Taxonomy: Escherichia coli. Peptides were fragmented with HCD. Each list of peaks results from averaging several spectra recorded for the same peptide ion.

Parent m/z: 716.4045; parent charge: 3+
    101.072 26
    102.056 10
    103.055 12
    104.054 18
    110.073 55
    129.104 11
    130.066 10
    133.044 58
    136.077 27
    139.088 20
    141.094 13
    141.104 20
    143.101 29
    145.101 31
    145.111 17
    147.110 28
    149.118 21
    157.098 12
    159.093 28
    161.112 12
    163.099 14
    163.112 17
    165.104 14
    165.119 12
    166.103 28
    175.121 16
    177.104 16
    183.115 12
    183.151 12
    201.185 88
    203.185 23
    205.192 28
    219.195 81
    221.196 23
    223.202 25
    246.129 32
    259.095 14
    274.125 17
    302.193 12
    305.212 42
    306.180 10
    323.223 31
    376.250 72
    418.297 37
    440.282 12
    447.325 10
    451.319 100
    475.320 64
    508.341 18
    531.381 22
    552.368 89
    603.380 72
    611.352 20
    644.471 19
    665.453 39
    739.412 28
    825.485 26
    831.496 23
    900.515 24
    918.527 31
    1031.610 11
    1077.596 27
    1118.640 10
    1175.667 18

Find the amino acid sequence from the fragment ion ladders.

Given a precursor m/z of 716.4045 and a charge of 3+, the neutral mass equals 2146.192 Da.

y series, C-terminal residue first, counted from water plus a proton (19.018):
y1 451.319: +432.301 = K(+304.21)
y2 552.368: +101.049 = T
y3 665.453: +113.085 = L/I
y 825.485: +160.032 = a gap that fits C + G (order open)
Difference between MH+ and the last y ion: 1321.71 = an unread stretch

b ladder (N-terminus first), start = proton (1.007):
b1 376.250: +375.243 = A with the terminal +304.21
b2 475.320: +99.070 = V
b3 603.380: +128.060 = Q
b5 831.496: +228.116 = a gap that fits D + L/I, or E + V (order open)
b6 918.527: +87.031 = S
b7 1031.610: +113.083 = L/I
b8 1118.640: +87.030 = S
b9 1175.667: +57.027 = G

The complement of y 825.485 lies 147.05 from b 1175.667: F

The steps fix (itraq8)-AVQ{228.116}SLSGF{160.032}LTK(itraq8), where a mass stands for residues that they leave open. Mass does not tell L from I, so L stands for either.

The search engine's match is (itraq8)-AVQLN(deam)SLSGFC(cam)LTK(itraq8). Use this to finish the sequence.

The gap of 228.116 is LN(deam), calculated 228.111.
The gap of 160.032 is C(cam), calculated 160.031.
The whole peptide comes to 2146.192 Da, against 2146.192 measured.

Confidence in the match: 0.99
Identified fragments:
mz,ion
451.319,y1
552.368,y2
665.453,y3
825.485,y4
376.250,b1
475.320,b2
603.380,b3
831.496,b5
918.527,b6
1031.610,b7
1118.640,b8
1175.667,b9
900.515,b6-H2O
447.325,a2
101.072,Q immonium
133.044,C(cam) immonium
305.212,whole tag